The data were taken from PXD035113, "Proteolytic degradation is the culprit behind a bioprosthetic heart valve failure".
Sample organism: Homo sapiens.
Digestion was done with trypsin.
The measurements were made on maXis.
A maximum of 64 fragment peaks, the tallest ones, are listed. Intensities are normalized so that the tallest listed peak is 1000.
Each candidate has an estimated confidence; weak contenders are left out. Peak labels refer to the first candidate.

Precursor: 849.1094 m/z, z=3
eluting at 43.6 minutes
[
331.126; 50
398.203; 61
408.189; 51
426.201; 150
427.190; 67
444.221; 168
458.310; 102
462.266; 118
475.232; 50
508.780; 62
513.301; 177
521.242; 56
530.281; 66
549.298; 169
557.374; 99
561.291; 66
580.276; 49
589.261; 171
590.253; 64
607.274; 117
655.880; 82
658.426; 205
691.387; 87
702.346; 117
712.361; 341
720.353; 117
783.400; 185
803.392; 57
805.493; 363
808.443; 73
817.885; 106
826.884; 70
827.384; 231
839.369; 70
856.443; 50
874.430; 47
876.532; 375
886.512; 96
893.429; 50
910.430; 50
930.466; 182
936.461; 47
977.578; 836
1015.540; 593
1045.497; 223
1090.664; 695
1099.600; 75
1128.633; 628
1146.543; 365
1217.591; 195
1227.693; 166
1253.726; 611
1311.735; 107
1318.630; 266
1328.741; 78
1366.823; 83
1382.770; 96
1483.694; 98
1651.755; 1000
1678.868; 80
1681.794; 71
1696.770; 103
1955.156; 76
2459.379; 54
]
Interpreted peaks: 462.266 = y4 | 549.298 = y5 +S | 712.361 = y6 +Y | 783.400 = y7 +A | 930.466 = y8 +F | 1045.497 = y9 +D | 1146.543 = y10 +T | 1217.591 = y11 +A | 1318.630 = y12 +T | 513.301 = b4 | 886.512 = b7 +PLY | 1015.540 = b8 +E | 1128.633 = b9 +L | 1227.693 = b10 +V | 1328.741 = b11 +T | 808.443 = b14++ +ATD | 1311.735 = b11-NH3 | 655.880 = b11-H2O++ | 1382.770 = b12-NH3 | 691.387 = b12-H2O++
Best match: [+57.0215]-VKVEPLYELVTATDFAYSSTVR
Chance of being right: 0.30
Other candidates: VK[+57.0215]VEPLYELVTATDFAYSSTVR (0.25); VKVE[+57.0215]PLYELVTATDFAYSSTVR (0.10); another sequence or form (0.35)